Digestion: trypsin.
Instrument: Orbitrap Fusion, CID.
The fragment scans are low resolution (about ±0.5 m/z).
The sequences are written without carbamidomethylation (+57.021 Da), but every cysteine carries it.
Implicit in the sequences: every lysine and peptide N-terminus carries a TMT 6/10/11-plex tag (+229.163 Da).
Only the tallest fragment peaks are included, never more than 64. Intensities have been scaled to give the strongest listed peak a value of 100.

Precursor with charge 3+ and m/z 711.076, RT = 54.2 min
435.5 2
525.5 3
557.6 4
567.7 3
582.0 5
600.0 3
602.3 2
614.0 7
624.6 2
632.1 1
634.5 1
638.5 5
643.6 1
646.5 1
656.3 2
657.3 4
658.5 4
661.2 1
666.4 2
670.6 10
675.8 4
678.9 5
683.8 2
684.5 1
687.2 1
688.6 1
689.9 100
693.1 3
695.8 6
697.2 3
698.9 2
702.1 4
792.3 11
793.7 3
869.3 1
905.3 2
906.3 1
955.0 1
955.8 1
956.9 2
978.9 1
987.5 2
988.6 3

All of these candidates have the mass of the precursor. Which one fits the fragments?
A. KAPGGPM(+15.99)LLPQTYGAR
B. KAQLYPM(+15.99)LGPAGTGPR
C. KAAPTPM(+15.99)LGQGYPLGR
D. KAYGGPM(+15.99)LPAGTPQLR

A fits best. Matching the b and y ions to the spectrum gives 13 for A, 2 for B, 4 for C and 6 for D.

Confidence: confident
Identified fragments: {"y(7)": 792.3, "b(9)(2+)": 670.6, "b(8)(2+)": 614.0, "b(2)": 658.5, "b(7)(2+)": 557.6}